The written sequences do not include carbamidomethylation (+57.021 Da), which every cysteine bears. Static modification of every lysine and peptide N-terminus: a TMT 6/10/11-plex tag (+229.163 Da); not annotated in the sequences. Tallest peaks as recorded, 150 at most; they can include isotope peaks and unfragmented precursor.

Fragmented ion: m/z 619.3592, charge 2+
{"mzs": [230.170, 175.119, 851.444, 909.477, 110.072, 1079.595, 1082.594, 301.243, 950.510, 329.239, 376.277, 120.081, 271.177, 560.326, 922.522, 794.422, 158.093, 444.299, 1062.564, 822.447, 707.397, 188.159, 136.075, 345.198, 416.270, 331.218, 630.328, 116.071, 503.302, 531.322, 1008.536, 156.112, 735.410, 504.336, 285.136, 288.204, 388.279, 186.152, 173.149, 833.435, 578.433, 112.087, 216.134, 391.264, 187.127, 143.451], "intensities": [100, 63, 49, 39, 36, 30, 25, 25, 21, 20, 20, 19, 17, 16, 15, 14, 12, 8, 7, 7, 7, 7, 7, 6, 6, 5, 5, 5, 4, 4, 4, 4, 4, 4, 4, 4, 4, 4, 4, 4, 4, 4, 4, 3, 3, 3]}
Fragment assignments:
175.119  y1 +R
288.204  y2 +I
444.299  y4 +GV
531.322  y5 +S
735.410  y7 +GF
822.447  y8 +S
909.477  y9 +S
329.239  b1 +V
416.270  b2 +S
503.302  b3 +S
560.326  b4 +G
707.397  b5 +F
794.422  b6 +S
851.444  b7 +G
950.510  b8 +V
158.093  y1-NH3
271.177  y2-NH3
833.435  b7-H2O
301.243  a1
388.279  a2
922.522  a8
112.087  immonium R-NH3
120.081  immonium F
230.170  intact tag
Proposed peptide: VSSGFSGVIR
Certainty: high
Mods: only the fixed ones
Intensity explained: 71%
Source protein: Serine/threonine-protein kinase pim-1 (PIM1, P11309)
Position in protein: 96-105
Organism: Homo sapiens
Neutral mass: 1236.704 Da

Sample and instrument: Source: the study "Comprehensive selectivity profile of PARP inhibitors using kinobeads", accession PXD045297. The material is from Homo sapiens. Kinobeads competition pull-down with PARP inhibitors (olaparib, talazoparib, niraparib) in a lysate mix of human cell lines and placenta, in a 9-point dose-response with TMT quantification. The aim is to find kinase off-targets of each inhibitor. Conditions of this sample: material: lysate mix of HEK293, K-562, HepG2 cells and placenta; method: kinobeads pull-down, TMT labelled. Peptides were produced with trypsin as the protease.